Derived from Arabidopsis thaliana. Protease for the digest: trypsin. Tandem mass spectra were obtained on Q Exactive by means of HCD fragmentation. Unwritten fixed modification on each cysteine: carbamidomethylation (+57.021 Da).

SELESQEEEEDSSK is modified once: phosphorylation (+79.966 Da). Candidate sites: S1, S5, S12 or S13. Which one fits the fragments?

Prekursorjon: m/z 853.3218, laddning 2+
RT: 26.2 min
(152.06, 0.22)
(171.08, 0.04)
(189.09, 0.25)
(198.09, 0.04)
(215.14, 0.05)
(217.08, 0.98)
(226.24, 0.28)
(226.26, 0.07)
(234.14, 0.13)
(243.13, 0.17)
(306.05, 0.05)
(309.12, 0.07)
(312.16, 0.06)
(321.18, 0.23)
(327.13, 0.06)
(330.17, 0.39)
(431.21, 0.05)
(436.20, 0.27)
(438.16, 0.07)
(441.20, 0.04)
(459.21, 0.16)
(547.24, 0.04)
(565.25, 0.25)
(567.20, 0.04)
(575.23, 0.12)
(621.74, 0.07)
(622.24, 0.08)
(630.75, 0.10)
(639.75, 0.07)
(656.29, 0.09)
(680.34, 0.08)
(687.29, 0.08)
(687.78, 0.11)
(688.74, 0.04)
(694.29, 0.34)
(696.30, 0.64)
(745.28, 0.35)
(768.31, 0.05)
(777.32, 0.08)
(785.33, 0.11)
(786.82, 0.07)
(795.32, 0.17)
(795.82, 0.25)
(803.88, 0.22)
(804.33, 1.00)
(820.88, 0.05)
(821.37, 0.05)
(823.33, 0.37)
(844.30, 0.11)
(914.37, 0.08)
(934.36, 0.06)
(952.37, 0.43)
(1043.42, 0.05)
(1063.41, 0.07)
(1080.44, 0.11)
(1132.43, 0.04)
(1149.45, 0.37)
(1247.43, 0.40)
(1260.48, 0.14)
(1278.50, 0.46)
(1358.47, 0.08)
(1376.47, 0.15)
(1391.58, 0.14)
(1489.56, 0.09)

Modification site S5, peptide SELES[+79.9663]QEEEEDSSK. With the modification on S5 there is a fit to b2 at 217.08, b3 at 330.17 and y10 at 1247.43; with it on S1 there is not. The signal assigned to y6 at 694.29, y7 at 823.33 and y8 at 952.37 is compatible with S5 and not with S12. The signal assigned to y6 at 694.29, y7 at 823.33 and y8 at 952.37 is compatible with S5 and not with S13.

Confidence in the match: near certain, 99%
Fragment assignments: 234.14 y2 +SK, 321.18 y3 +S, 436.20 y4 +D, 565.25 y5 +E, 694.29 y6 +E, 823.33 y7 +E, 952.37 y8 +E, 1080.44 y9 +Q, 1247.43 y10 +S[+79.9663], 1376.47 y11 +E, 688.74 y11^2, 1489.56 y12 +L, 745.28 y12^2, 217.08 b2 +SE, 330.17 b3 +L, 459.21 b4 +E, 547.24 y5-H2O, 934.36 y8-H2O, 1063.41 y9-NH3, 1149.45 y10-H3PO4, 575.23 y10-H3PO4^2, 1278.50 y11-H3PO4, 1358.47 y11-H2O, 639.75 y11-H3PO4^2, 1391.58 y12-H3PO4, 696.30 y12-H3PO4^2, 312.16 b3-H2O, 441.20 b4-H2O, 656.29 b6-H3PO4, 785.33 b7-H3PO4, 914.37 b8-H3PO4, 1043.42 b9-H3PO4, 189.09 a2, 431.21 a4, 804.33 parent-H3PO4^2, 215.14 int(EL-CO), 243.13 int(EL)